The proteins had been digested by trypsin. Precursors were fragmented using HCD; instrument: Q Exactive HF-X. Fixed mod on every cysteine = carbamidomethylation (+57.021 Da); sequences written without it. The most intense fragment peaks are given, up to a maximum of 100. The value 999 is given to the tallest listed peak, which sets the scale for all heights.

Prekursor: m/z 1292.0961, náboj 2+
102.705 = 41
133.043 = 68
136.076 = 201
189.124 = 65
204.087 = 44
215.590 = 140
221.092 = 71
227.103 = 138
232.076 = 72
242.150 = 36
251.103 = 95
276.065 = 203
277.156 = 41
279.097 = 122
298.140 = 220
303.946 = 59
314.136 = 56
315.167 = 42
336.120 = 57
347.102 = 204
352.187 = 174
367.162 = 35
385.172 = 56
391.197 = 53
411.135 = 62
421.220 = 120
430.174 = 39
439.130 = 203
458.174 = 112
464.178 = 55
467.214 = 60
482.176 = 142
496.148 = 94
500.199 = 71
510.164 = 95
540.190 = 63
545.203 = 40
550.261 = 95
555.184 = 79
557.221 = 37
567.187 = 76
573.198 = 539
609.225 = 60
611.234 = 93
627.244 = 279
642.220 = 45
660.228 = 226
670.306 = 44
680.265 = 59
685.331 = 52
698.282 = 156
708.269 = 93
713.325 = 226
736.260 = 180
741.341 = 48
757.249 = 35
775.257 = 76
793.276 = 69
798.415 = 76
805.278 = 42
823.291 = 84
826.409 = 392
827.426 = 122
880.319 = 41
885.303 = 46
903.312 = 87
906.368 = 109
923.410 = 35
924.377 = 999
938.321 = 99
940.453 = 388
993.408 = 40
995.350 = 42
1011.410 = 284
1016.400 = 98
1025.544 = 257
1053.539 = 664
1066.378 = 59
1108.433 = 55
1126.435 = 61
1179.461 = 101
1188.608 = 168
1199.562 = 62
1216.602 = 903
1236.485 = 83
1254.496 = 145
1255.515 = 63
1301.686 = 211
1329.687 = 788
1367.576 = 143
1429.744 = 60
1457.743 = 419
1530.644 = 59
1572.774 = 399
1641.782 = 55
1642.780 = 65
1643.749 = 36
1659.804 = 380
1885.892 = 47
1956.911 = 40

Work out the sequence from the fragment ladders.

Precursor m/z = 1292.0961, charge = 2+, neutral mass = 2582.178 Da.

From a start of water plus a proton (19.018), the y ions read from the C-terminal end:
y2 189.124: +170.106 = possibly A + V, or G + L/I (order not shown)
y3 352.187: +163.063 = Y
y4 467.214: +115.027 = D
y5 627.244: +160.030 = C(+57.02)
y6 698.282: +71.038 = A
y8 924.377: +226.095 = possibly E + P (order not shown)
y9 1011.410: +87.033 = S
y10 1126.435: +115.025 = D
y11 1254.496: +128.061 = Q
y12 1367.576: +113.080 = L/I
y13 1530.644: +163.068 = Y
From the last y ion to the intact peptide (MH+): 1052.54 = a gap, left open

b-ion ladder, read starting at the N-terminus, from a single proton (1.007):
b 421.220: +420.213 = a gap, left open
b 550.261: +129.041 = E
b 713.325: +163.064 = Y
b 826.409: +113.084 = L/I
b 940.453: +114.044 = N
b 1053.539: +113.086 = L/I
b 1216.602: +163.063 = Y
b 1329.687: +113.085 = L/I
b 1457.743: +128.056 = Q
b 1572.774: +115.031 = D
b 1659.804: +87.030 = S
b 1885.892: +226.088 = possibly E + P (order not shown)

Reading, N- to C-terminus: <420.213>EYLNLYLQDS<226.088>ACDY<170.106> (unresolved stretches are given as masses). Each L may be isoleucine.

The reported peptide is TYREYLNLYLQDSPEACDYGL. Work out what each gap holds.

420.213: TYR, 420.212 by calculation
226.088: PE, 226.095 by calculation
170.106: GL, 170.106 by calculation
Calculated mass 2582.164 Da; observed 2582.178 Da.

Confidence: 99%
Peak assignments: {"C(cam) immonium": 133.04, "Y immonium": 136.08, "y2": 189.12, "int. YG": 221.09, "int. PE": 227.10, "int. AC": 232.08, "int. LQ": 242.15, "int. DY-28": 251.10, "int. CD": 276.07, "int. YL": 277.16, "int. DY": 279.10, "int. PEA": 298.14, "int. SPE": 314.14, "int. DYG": 336.12, "int. ACD": 347.10, "y3": 352.19, "int. SPEA": 385.17, "int. YLN": 391.20, "b3": 421.22, "int. CDY": 439.13, "int. PEAC": 458.17, "y4": 467.21, "int. CDYG": 496.15, "int. ACDY": 510.16, "b4": 550.26, "int. PEACD": 573.20, "y5": 627.24, "y6-18": 680.27, "a5": 685.33, "y6": 698.28, "b5": 713.33, "int. PEACDY": 736.26, "a6": 798.42, "b6": 826.41, "y8-18": 906.37, "y8": 924.38, "b7": 940.45, "y9-18": 993.41, "y9": 1011.41, "a8": 1025.54, "b8": 1053.54, "y10-18": 1108.43, "y10": 1126.44, "a9": 1188.61, "b9": 1216.60, "y11-18": 1236.49, "y11": 1254.50, "a10": 1301.69, "b10": 1329.69, "y12": 1367.58, "a11": 1429.74, "b11": 1457.74, "y13": 1530.64, "b12": 1572.77, "b13-18": 1641.78, "b13-17": 1642.78, "b13": 1659.80, "b15": 1885.89}